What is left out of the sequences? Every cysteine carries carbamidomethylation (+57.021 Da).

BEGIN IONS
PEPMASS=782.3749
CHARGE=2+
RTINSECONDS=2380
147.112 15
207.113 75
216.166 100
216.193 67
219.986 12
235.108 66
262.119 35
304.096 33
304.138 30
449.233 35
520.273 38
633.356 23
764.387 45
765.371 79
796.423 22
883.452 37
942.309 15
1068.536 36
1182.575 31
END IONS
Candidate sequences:
* AYFNGQSYIASSQK (confidence 99%)
Mods: none
Calculated mass: 1562.7365 Da
Mass error: -0.8 ppm
Intensity explained: 52%
Cleavages seen: 9 of 13
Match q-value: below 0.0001
Source protein: Laminin subunit alpha-4 (LAMA4, A0A3Q1N9E9)
Residues whose order the peaks leave open: A1-Y2, G5-Q6, S11-Q13
Peak labels: 207.113 -> a2, 235.108 -> b2, 520.273 -> y5, 883.452 -> y8, 1068.536 -> y10, 262.119 -> internal FN, 449.233 -> y4, 1182.575 -> y11, 633.356 -> y6, 796.423 -> y7, 147.112 -> y1

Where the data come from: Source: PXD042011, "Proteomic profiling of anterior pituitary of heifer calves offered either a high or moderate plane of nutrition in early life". Origin (species): Bos taurus. The sample: material: anterior pituitary; treatment: high plane of nutrition; time: 21 weeks of age. The protein sample was treated with trypsin for digestion. Instrument used: Q Exactive HF. Fragmentation used: HCD.